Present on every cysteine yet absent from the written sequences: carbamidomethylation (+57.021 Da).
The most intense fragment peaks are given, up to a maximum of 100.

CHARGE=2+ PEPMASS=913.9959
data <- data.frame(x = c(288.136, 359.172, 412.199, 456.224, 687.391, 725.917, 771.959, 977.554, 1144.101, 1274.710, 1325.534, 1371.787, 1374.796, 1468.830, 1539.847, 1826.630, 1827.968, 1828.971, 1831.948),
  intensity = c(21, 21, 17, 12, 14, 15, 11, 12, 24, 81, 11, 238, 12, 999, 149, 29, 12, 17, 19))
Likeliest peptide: TWAPPPSIDLTNFLVR, fairly high, 90%
Modifications: none
Mass error: +2.5 ppm
Matched intensity: 90%
Cleavages seen: 5 of 15
From protein: Fibronectin (FN1, P02751)
Residues: 1377-1392
Species: Homo sapiens
Measured neutral mass: 1825.977 Da
Peak annotations: 288.136 is b2, 359.172 is b3, 456.224 is b4, 725.917 is y13-H2O 2+, 977.554 is y8, 1274.710 is y11, 1371.787 is y12, 1468.830 is y13, 1539.847 is y14

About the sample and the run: Sample: Homo sapiens. Leaflet tissue homogenised in T-PER with protease inhibitors, acetone precipitation, urea, DTT/iodoacetamide, trypsin digestion, C18 ZipTip desalting; nanoUHPLC C18 (Bruker Fifteen column), timsTOF Pro DDA-PASEF, positive mode. Cleaved with trypsin.